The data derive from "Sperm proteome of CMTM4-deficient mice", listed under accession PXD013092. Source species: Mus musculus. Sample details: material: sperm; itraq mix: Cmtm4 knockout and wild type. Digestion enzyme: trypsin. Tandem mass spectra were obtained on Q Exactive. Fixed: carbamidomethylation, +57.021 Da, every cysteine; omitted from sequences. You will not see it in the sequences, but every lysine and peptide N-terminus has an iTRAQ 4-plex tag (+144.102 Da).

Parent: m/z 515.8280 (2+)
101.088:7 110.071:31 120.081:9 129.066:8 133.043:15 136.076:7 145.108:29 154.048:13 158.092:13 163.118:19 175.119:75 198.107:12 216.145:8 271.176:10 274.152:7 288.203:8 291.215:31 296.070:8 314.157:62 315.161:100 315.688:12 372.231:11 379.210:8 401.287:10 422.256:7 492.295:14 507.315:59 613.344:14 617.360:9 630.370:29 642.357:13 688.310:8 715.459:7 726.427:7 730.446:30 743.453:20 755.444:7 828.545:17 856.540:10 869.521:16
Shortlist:
  RLSELLR [90%]
Modified residues: only the fixed ones; Formula: C42[13C]3H83N14[15N]O12; Monoisotopic mass: 1029.6417 Da; Matched intensity: 47%; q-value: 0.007; Measured neutral mass: 1029.641 Da; Order taken from the database: S3-E4
Assignments:
101.088 7 n/a
110.071 31 n/a
120.081 9 n/a
129.066 8 n/a
133.043 15 n/a
136.076 7 n/a
145.108 29 intact tag
154.048 13 n/a
158.092 13 y1-NH3
163.118 19 n/a
175.119 75 y1
198.107 12 n/a
216.145 8 n/a
271.176 10 y2-NH3
274.152 7 n/a
288.203 8 y2
291.215 31 n/a
296.070 8 n/a
314.157 62 n/a
315.161 100 n/a
315.688 12 b4^2+
372.231 11 b5^2+
379.210 8 n/a
401.287 10 y3
422.256 7 n/a
492.295 14 n/a
507.315 59 precursor-NH3^2+
613.344 14 b4-NH3
617.360 9 y5
630.370 29 b4
642.357 13 n/a
688.310 8 n/a
715.459 7 a5
726.427 7 b5-NH3
730.446 30 y6
743.453 20 b5
755.444 7 n/a
828.545 17 a6
856.540 10 b6
869.521 16 n/a